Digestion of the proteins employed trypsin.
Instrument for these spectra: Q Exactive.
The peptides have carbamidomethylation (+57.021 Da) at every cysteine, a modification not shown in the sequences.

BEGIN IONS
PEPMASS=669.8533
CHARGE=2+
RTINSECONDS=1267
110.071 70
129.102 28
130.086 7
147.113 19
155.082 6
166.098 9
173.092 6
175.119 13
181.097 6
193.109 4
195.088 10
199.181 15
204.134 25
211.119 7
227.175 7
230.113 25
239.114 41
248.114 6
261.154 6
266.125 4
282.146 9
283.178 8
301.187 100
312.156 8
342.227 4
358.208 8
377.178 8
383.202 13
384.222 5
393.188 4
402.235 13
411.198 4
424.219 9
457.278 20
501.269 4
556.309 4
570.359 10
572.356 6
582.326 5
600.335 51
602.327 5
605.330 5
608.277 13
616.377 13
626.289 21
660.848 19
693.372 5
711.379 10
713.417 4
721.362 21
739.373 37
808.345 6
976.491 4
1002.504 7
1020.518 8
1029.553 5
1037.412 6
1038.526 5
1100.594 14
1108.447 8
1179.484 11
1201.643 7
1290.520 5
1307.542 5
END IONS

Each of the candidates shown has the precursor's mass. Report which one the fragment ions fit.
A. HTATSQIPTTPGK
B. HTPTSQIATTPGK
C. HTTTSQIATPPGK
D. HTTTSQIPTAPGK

Option A. For the b and y ions, the match counts are 14 for A, 9 for B, 7 for C and 7 for D.

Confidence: almost certain, 99%
Interpreted peaks: [(110.071, "Imm-H"), (129.102, "y1-H2O"), (130.086, "y1-NH3"), (147.113, "y1"), (155.082, "int. PG"), (173.092, "int. TA"), (204.134, "y2"), (211.119, "a2"), (239.114, "b2"), (283.178, "y3-H2O"), (301.187, "y3"), (383.202, "a4"), (384.222, "y4-H2O"), (393.188, "b4-H2O"), (402.235, "y4"), (411.198, "b4"), (582.326, "y6-H2O"), (600.335, "y6"), (608.277, "b6-H2O"), (626.289, "b6"), (660.848, "parent-H2O²⁺"), (711.379, "a7"), (713.417, "y7"), (721.362, "b7-H2O"), (739.373, "b7"), (1020.518, "b10-H2O"), (1029.553, "y10"), (1038.526, "b10"), (1100.594, "y11"), (1201.643, "y12")]